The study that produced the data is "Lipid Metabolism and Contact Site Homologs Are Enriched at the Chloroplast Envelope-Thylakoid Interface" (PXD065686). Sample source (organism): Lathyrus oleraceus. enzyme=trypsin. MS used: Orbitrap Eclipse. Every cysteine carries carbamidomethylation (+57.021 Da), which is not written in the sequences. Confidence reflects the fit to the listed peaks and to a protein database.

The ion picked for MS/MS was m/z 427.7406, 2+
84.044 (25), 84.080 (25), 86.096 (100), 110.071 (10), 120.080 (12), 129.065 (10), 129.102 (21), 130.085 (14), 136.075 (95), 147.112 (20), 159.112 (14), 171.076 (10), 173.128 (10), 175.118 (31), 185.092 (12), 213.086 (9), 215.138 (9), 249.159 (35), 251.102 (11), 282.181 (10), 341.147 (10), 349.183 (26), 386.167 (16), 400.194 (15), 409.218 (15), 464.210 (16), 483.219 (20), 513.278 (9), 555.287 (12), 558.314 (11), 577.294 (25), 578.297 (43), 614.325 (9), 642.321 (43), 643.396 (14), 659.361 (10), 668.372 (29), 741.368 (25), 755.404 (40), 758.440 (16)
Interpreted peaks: 175.12 -> y1 | 555.29 -> y5 | 668.37 -> y6 | 755.40 -> y7 | 409.22 -> y4-NH3 | 282.18 -> b3-H2O | 159.11 -> a2 | 84.04 -> immonium E-H2O | 86.10 -> immonium L/I
Rank 1: VSLEPGPR - very high, 98%
Molecular formula: C37H63N11O12 | Theoretical neutral mass: 853.4658 Da | Precursor mass error: +1.0 ppm | Cleavages seen: 4 of 7 | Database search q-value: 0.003 | From protein: POTRA domain-containing protein (KIW84_053795, A0A9D4WTN7) | Position in protein: 134-141 | Protein's organism: Pisum sativum | Measured neutral mass: 853.467 Da | Residues the ladder does not order: E4-P7